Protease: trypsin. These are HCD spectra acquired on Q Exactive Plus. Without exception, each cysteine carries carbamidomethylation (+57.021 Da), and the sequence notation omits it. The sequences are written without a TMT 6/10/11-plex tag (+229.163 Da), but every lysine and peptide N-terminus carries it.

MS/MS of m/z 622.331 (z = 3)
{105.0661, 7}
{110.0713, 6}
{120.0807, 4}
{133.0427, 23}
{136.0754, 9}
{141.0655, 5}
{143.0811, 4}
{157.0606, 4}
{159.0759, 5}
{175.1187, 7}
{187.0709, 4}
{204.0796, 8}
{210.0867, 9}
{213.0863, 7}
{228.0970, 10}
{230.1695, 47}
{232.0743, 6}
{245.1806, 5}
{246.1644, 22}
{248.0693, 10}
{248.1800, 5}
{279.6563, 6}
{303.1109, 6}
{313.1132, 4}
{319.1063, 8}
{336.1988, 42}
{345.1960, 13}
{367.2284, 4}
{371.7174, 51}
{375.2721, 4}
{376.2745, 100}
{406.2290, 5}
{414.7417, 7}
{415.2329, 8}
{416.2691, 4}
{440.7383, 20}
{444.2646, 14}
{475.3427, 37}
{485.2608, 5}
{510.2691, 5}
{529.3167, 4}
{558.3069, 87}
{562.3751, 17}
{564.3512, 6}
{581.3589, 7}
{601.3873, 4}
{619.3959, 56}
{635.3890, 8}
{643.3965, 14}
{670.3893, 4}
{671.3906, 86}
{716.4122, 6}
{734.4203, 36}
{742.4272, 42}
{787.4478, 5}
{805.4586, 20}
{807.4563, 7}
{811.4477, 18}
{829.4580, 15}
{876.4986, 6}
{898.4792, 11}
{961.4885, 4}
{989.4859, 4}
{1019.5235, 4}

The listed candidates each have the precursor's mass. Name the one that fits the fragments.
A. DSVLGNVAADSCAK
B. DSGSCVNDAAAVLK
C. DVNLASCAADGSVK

C, i.e. DVNLASCAADGSVK.

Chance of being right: 99%
Assigned peaks:
| m/z | ion |
|---|---|
| 376.27 | y1 |
| 558.31 | b3 |
| 671.39 | b4 |
| 619.40 | y4 |
| 230.17 | tag ion |
| 742.43 | b5 |
| 475.34 | y2 |
| 734.42 | y5 |
| 133.04 | C(cam) immonium |
| 805.46 | y6 |
| 811.45 | b6-18 |
| 562.38 | y3 |
| 829.46 | b6 |
| 643.40 | a4 |
| 444.26 | b2 |
| 345.20 | b1 |
| 248.07 | internal-SC |
| 204.08 | internal-CA-28 |
| 319.11 | internal-ASC |
| 716.41 | y5-18 |
| 876.50 | y7 |
| 232.07 | internal-CA |
| 303.11 | internal-CAA |
| 141.07 | internal-AS-18 |
| 159.08 | internal-AS |
| 787.45 | y6-18 |
| 416.27 | a2 |
| 601.39 | y4-18 |
| 143.08 | internal-AA |
| 187.07 | internal-AD |
| 961.49 | a7 |
| 989.49 | b7 |